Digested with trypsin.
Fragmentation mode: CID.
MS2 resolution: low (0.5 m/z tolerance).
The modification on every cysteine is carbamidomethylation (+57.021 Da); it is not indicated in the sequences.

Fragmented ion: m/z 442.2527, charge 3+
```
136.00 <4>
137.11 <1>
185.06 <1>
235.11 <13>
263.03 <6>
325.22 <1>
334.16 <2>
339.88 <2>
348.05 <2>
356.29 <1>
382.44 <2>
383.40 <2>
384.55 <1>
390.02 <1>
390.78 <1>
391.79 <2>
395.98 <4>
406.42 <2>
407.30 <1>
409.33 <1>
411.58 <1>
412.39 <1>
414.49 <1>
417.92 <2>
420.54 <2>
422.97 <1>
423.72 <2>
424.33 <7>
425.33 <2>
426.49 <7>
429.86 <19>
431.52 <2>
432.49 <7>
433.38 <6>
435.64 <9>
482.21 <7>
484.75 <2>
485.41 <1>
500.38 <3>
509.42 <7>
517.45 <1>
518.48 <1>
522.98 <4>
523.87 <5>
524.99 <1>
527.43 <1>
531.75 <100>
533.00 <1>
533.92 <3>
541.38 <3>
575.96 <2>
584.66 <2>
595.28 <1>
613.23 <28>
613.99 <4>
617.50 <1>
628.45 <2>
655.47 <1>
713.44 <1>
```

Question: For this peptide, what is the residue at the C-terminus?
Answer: Lysine [K].

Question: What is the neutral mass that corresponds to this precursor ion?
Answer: Using (m/z − 1.00728) × 3, the mass is 1323.736 Da.

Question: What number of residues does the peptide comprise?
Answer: The peptide is 11 residues long.

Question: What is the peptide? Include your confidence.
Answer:
1. VYVNK(+8.01)VEQTTK(+8.01), probability 99%

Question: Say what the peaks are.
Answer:
mz,ion
136.00,Imm-Y
235.11,a2
263.03,b2
482.21,y8 2+
531.75,y9 2+
613.23,y10 2+

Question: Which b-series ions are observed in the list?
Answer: b2.